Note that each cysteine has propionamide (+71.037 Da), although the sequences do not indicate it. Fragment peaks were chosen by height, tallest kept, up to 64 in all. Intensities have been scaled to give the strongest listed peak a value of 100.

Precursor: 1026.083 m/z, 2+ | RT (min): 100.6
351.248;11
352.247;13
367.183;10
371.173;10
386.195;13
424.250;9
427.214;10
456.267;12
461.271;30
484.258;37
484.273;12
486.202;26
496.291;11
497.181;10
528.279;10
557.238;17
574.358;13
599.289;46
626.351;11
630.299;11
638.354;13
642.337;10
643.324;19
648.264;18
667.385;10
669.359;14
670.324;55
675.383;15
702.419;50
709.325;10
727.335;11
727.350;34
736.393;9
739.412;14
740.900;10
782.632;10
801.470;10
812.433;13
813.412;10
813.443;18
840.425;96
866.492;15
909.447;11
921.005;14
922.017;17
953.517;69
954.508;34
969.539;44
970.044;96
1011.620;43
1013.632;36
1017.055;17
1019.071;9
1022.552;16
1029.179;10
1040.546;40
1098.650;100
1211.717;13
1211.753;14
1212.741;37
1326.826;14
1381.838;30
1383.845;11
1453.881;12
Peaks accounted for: b3-H2O = 367.183, int PCV = 371.173, a4 = 456.267, y4 = 461.271, b4 = 484.258, int PCVD = 486.202, int PCVDA = 557.238, y5 = 574.358, b5 = 599.289, b6 = 670.324, y6 = 702.419, b7-H2O = 709.325, b7 = 727.350, y7 = 801.470, a8 = 812.433, b8 = 840.425, y17++ = 921.005, b9 = 953.517, y18++ = 969.539, y18++ 13C = 970.044, y9 = 1011.620, b10-H2O = 1022.552, b10 = 1040.546, y10 = 1098.650, y11 = 1211.753, y13 = 1381.838
Possible sequences: {"IPCVDAGLISPLVQLLNSK": 0.99}
Elemental formula: C92H159N23O27S | Explained intensity: 64% | Backbone bonds with an ion: 13 of 18 | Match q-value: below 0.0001 | Residues the ladder does not order: C3-V4, P11-L12, L16-K19

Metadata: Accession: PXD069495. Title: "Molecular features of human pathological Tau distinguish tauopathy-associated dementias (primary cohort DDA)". Taxon: Homo sapiens. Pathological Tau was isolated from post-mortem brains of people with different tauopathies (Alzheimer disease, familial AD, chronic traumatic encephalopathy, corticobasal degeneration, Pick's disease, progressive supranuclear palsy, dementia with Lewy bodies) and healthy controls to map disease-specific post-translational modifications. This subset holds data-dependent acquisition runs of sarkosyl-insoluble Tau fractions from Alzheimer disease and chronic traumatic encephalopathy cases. Recorded for this sample: material: cerebral cortex; clinical group: chronic traumatic encephalopathy; extract: sarkosyl-insoluble fraction. Proteolytic enzyme: trypsin. The instrument used was timsTOF Pro.